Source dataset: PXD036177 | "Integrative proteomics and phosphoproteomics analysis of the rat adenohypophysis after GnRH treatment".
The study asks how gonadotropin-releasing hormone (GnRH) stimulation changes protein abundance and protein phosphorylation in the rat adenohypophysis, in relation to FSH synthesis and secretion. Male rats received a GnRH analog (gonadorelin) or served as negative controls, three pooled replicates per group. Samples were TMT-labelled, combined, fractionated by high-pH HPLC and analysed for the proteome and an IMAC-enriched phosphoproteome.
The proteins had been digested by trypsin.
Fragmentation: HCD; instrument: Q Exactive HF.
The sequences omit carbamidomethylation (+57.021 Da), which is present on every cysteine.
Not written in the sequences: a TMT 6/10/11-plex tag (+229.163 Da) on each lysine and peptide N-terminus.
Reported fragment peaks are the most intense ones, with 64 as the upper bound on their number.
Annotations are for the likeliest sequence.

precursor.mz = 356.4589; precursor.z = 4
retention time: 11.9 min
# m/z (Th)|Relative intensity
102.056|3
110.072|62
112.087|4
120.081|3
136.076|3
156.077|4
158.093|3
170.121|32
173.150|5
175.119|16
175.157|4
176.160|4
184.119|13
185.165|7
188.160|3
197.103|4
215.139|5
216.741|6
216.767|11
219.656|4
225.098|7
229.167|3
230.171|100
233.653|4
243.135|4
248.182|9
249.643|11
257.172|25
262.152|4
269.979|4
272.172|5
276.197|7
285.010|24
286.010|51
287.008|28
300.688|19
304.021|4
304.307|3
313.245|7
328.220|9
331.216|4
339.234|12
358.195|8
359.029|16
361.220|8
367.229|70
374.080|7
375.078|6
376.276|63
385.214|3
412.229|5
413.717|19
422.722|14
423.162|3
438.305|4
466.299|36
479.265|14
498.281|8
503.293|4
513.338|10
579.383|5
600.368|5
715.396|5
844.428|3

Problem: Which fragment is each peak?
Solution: 376.276 = y1; 513.338 = y2; 257.172 = y2^2; 600.368 = y3; 300.688 = y3^2; 715.396 = y4; 422.722 = y5^2; 479.265 = y6^2; 367.229 = b1; 184.119 = b1^2; 466.299 = b2; 233.653 = b2^2; 579.383 = b3; 412.229 = b5^2; 413.717 = y5-H2O^2; 339.234 = a1; 438.305 = a2; 197.103 = SH-CO internal; 215.139 = IE-CO internal; 225.098 = SH internal; 243.135 = IE internal; 102.056 = E immonium; 110.072 = H immonium; 230.171 = cleaved tag

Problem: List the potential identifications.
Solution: {"HVIEDSHK": "near certain"}

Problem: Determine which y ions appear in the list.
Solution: y1, y2, y3, y4, y5 and y6.